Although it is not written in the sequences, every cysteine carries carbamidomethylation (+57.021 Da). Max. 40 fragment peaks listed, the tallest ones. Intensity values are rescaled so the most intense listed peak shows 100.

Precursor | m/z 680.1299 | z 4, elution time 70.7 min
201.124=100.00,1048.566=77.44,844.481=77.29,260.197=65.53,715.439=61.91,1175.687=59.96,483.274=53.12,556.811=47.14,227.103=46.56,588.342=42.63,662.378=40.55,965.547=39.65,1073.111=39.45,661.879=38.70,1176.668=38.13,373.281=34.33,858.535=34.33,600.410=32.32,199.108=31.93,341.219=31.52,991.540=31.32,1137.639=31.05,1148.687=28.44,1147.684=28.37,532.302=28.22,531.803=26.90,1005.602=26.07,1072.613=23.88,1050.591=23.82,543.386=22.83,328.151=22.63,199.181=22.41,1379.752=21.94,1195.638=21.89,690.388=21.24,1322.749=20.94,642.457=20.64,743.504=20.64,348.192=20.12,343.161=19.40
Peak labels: 201.124 -> b2; 260.197 -> y2; 328.151 -> int PET; 341.219 -> int NLL; 343.161 -> int DNL; 348.192 -> b3; 373.281 -> y3; 600.410 -> y5; 715.439 -> y6; 844.481 -> y7; 991.540 -> y8; 1048.566 -> y9; 1072.613 -> y19^2; 1073.111 -> y19^2 M+1; 1176.668 -> y21-H2O^2; 1195.638 -> y10
Interpretation: SLFPETTIVRPAPIFGFEDNLLLK (confidence 0.90)
Formula: C129H201N29O35
Theoretical neutral mass: 2716.4840 Da
Precursor error: +2.4 ppm
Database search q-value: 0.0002
Stretches of unproven order: S1-L2, P4-E5, T6-I14, N20-L21, L23-K24

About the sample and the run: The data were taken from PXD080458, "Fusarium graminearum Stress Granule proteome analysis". Source organism: Fusarium graminearum. Sample details: extract: stress granule-enriched fraction. The proteins were cleaved with trypsin. The spectra were recorded on Q Exactive.